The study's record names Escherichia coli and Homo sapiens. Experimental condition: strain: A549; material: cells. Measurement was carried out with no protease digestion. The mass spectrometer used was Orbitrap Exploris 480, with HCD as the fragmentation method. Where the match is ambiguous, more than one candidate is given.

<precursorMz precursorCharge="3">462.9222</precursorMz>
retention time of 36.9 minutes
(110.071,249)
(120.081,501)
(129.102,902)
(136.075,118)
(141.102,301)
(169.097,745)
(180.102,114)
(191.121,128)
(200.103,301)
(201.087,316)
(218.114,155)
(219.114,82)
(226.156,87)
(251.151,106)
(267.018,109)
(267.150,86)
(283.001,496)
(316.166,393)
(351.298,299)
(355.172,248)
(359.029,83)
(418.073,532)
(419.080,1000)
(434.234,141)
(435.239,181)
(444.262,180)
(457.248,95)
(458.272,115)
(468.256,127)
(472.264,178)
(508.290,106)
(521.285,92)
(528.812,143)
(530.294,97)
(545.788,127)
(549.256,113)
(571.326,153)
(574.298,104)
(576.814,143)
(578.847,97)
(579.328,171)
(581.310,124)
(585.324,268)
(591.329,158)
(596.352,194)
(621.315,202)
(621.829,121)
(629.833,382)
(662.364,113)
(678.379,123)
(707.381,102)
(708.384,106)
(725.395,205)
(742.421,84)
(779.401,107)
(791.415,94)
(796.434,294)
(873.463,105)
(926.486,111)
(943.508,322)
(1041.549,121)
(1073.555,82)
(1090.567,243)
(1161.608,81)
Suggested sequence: KPAFFAEKLHQA, probability 99%
Mods: none; Precursor mass error: -0.6 ppm; Bonds covered: 10 of 11; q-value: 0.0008; From protein: Annexin A1 (ANXA1, P04083); Protein's organism: Homo sapiens
Ion assignments:
internal PA 169.097
immonium F 120.081
internal PAF 316.166
y11++ 629.833
y8 943.508
y2-NH3 201.087
internal PA-CO 141.102
y2-H2O 200.103
y7 796.434
b10++ 585.324
immonium H 110.071
y3 355.172
y9 1090.567
y6 725.395
y11-NH3++ 621.315
y5 596.352
b4 444.262
y5-NH3 579.328
b5 591.329
y2 218.114
b10-NH3++ 576.814
y4 468.256
y9++ 545.788
y10++ 581.310
b6 662.364
y8-NH3 926.486
y7-NH3 779.401
b9-NH3++ 508.290
internal LH 251.151
b5-NH3 574.298
y6-H2O 707.381
p-NH3+++ 457.248
b7 791.415
b2 226.156
internal AF 219.114
y9-NH3 1073.555
y10 1161.608